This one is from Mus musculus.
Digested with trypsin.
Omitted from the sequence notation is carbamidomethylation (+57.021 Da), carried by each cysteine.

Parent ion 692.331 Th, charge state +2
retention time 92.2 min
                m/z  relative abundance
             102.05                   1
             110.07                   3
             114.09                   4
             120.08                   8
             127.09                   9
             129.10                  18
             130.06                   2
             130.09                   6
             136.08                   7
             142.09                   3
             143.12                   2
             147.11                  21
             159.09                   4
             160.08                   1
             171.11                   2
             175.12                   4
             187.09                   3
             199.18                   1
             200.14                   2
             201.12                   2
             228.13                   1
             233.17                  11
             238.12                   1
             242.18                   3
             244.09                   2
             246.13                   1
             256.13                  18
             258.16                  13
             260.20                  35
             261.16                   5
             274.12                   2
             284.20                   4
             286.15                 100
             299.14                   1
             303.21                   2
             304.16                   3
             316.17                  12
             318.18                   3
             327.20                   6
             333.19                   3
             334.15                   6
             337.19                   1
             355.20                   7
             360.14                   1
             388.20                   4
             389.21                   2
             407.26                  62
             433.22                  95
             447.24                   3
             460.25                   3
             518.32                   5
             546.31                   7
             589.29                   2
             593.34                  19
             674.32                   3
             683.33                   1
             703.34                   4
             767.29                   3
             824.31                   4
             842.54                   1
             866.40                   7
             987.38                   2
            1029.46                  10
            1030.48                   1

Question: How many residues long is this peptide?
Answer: The peptide has 12 residues.

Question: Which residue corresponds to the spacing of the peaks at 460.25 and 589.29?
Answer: The gap is 129.04, which matches glutamate (E), residue mass 129.04.

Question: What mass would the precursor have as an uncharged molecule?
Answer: 1382.647 Da, which is the difference m/z − 1.00728 multiplied by 2.

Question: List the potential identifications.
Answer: [+27.9949]-INVYYNEAAGNK, probability 85%

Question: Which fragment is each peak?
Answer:
immonium E	102.05
a1+	114.09
y1-H2O+	129.10
y1-NH3+	130.09
immonium Y	136.08
b1+	142.09
y1+	147.11
a2+	228.13
b2-H2O+	238.12
b2+	256.13
y2+	261.16
y3+	318.18
a3+	327.20
b3-H2O+	337.19
b3+	355.20
y4+	389.21
y5+	460.25
y6+	589.29
precursor-H2O++	683.33
y7+	703.34
y8+	866.40
y9+	1029.46

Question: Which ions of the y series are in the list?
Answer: y1, y2, y3, y4, y5, y6, y7, y8 and y9.

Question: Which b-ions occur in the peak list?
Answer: b1, b2 and b3.

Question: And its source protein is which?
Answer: Tubulin beta-2A chain (Tubb2a, Q7TMM9), residues 47 to 58.